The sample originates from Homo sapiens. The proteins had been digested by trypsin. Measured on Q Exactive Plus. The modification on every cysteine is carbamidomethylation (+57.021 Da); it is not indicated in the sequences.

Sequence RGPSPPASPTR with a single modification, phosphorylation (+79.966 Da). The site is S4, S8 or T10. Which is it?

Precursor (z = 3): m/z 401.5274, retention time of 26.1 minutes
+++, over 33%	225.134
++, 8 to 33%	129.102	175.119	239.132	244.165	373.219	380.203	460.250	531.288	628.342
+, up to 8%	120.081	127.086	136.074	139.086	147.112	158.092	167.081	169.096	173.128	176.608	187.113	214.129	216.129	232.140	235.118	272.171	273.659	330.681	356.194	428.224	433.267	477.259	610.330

Site = S4; peptide = RGPS[+79.9663]PPASPTR. Agreement with y4 at 460.250, y5 at 531.288 and y6 at 628.342 is found for S4 but not for S8. Evidence: y4 at 460.250, y5 at 531.288 and y6 at 628.342. Fits S4. Does not fit T10.

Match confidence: confident
Fragment annotation:
* 158.092 = y1-NH3
* 169.096 = internal PA
* 175.119 = y1
* 187.113 = y3++
* 214.129 = b2
* 239.132 = b5-H3PO4++
* 356.194 = y3-NH3
* 373.219 = y3
* 380.203 = b4-H3PO4
* 460.250 = y4
* 477.259 = b5-H3PO4
* 531.288 = y5
* 610.330 = y6-H2O
* 628.342 = y6